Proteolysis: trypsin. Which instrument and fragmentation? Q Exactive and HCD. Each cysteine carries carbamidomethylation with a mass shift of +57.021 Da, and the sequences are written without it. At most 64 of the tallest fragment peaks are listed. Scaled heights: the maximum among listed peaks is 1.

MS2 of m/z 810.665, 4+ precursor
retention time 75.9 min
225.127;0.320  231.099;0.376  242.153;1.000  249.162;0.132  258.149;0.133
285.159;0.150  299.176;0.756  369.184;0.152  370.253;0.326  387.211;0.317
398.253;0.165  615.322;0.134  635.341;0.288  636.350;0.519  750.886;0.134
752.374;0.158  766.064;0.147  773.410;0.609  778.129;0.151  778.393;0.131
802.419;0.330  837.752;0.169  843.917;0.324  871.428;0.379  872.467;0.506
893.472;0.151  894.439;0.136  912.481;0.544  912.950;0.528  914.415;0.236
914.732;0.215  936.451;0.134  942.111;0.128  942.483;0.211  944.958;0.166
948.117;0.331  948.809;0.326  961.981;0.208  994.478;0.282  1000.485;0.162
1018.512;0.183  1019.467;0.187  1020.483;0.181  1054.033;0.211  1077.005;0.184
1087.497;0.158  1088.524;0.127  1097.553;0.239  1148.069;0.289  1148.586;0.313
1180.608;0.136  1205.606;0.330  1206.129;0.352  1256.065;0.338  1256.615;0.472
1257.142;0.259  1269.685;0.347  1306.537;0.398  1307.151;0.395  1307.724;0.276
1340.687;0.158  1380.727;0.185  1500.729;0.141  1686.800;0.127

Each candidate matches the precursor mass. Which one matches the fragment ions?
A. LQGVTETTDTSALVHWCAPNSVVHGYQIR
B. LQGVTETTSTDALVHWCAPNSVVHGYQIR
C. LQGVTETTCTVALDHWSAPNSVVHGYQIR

A, which is LQGVTETTDTSALVHWCAPNSVVHGYQIR.

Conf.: 0.99
Ions assigned: b2-NH3 (225.127), int(TE) (231.099), b2 (242.153), int(QGV) (285.159), b3 (299.176), y6++ (387.211), y3-H2O (398.253), y11++ (635.341), y5 (636.350), y13++ (750.886), y6 (773.410), y22+++ (837.752), y14++ (843.917), y23+++ (871.428), y7 (872.467), b26+++ (942.111), y25+++ (948.117), y16++ (961.981), y17++ (1018.512), y18++ (1054.033), y19++ (1097.553), y20++ (1148.069), y21++ (1205.606), y11 (1269.685), y12 (1340.687), y13 (1500.729), y14 (1686.800)